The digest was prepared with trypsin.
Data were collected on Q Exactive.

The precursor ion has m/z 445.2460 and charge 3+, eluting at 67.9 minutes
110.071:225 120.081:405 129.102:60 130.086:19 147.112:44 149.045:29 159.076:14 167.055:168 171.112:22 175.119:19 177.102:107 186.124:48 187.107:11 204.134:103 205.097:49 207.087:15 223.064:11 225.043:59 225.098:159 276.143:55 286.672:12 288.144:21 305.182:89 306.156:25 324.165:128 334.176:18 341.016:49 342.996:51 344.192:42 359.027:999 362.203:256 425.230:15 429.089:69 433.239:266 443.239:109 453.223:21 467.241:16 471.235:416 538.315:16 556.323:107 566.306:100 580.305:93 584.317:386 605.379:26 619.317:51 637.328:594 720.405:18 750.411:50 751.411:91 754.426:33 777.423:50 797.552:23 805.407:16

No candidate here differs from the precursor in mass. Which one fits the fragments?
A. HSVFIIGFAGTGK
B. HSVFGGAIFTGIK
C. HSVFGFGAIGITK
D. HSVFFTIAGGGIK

A.

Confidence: 0.99
Explained peaks: 110.071 (imm H) | 120.081 (imm F) | 129.102 (y(1)-18) | 130.086 (y(1)-17) | 147.112 (y(1)) | 159.076 (GT internal) | 171.112 (IG internal) | 177.102 (GF-28 internal) | 186.124 (y(2)-18) | 187.107 (y(2)-17) | 204.134 (y(2)) | 205.097 (GF internal) | 207.087 (b(2)-18) | 225.098 (b(2)) | 305.182 (y(3)) | 306.156 (b(3)-18) | 324.165 (b(3)) | 334.176 (SVF internal) | 344.192 (y(4)-18) | 362.203 (y(4)) | 433.239 (y(5)) | 443.239 (a(4)) | 453.223 (b(4)-18) | 471.235 (b(4)) | 556.323 (a(5)) | 566.306 (b(5)-18) | 580.305 (y(6)) | 584.317 (b(5)) | 619.317 (y(7)-18) | 637.328 (y(7)) | 750.411 (y(8)) | 754.426 (b(7))